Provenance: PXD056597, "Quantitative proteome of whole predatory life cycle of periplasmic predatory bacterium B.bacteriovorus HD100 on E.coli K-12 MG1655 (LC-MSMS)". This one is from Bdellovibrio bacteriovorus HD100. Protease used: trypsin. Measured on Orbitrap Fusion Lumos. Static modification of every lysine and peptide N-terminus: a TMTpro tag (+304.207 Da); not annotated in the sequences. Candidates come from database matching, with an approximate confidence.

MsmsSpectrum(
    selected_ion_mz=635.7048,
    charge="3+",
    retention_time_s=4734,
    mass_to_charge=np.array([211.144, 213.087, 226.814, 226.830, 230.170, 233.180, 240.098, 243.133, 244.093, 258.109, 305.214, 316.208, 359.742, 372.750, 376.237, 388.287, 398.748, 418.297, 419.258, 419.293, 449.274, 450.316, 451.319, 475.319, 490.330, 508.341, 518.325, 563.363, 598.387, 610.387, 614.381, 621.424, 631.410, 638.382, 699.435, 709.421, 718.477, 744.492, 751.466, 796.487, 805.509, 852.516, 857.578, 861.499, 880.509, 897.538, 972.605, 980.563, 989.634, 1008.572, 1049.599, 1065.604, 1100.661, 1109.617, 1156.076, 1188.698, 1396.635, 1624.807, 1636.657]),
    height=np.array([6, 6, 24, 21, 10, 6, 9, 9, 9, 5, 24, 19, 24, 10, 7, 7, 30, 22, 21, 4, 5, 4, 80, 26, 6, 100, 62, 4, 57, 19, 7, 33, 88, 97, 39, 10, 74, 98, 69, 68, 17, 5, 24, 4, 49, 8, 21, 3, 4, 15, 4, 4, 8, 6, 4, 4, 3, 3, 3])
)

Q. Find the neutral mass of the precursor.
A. Subtract 1.00728 from the m/z and multiply the result by 3: 1904.093 Da.

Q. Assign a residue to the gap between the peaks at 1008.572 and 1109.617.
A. It works out to 101.045, which fits threonine (T) (residue mass 101.048).

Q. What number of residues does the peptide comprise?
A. 11 residues in total.

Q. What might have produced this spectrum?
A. LGYLEQTPTFK
P(correct): 0.99

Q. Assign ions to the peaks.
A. int(EQ-18) = 240.098 | int(LE) = 243.133 | int(EQ) = 258.109 | whole tag = 305.214 | y4(2+) = 398.748 | b1 = 418.297 | y5(2+) = 449.274 | y1 = 451.319 | b2 = 475.319 | y2 = 598.387 | a3 = 610.387 | b3 = 638.382 | y3 = 699.435 | b4 = 751.466 | y4 = 796.487 | a5 = 852.516 | b5 = 880.509 | y5 = 897.538 | b6 = 1008.572 | b7 = 1109.617
Probably mixed in: NVLLIDQSPIGK (3+), giving y2 = 508.341 | b2 = 518.325 | y3 = 621.424 | b3 = 631.410 | y4 = 718.477 | b4 = 744.492 | y5 = 805.509 | b5 = 857.578 | b6 = 972.605 | b7 = 1100.661